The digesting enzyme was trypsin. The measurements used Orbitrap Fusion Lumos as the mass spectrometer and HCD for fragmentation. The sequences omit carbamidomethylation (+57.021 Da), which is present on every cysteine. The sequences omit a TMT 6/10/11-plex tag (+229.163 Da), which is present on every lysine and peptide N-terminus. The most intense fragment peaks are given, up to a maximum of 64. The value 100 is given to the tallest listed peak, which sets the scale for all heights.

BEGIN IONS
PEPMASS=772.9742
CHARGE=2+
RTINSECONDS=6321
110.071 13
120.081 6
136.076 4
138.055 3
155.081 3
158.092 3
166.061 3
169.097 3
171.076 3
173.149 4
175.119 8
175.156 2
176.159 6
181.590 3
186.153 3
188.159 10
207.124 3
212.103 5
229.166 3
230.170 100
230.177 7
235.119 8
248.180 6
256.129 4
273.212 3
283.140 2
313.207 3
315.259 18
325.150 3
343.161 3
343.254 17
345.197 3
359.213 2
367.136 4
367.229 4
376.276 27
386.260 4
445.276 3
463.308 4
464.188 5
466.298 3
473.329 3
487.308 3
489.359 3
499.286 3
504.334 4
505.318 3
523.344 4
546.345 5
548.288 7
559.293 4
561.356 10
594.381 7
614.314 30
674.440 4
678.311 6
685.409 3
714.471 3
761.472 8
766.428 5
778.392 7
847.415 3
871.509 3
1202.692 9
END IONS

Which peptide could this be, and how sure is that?
LPASSVSLGQK
Match probability: 99%

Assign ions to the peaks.
230.170 cleaved tag, 256.129 int(PAS), 315.259 a1, 343.161 int(PASS), 343.254 b1, 376.276 y1, 487.308 y2-NH3, 504.334 y2, 561.356 y3, 674.440 y4, 685.409 b5, 761.472 y5, 871.509 b7, 1202.692 y10

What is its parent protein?
Ladinin 1 (A0A8D1VGL3), residues 574 to 584; the same sequence is also encoded elsewhere (other genes: 34).

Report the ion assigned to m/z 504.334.
That peak, m/z 504.334, is y2: the last 2 residues (QK), charge 1+.

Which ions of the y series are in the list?
y1, y2, y3, y4, y5 and y10.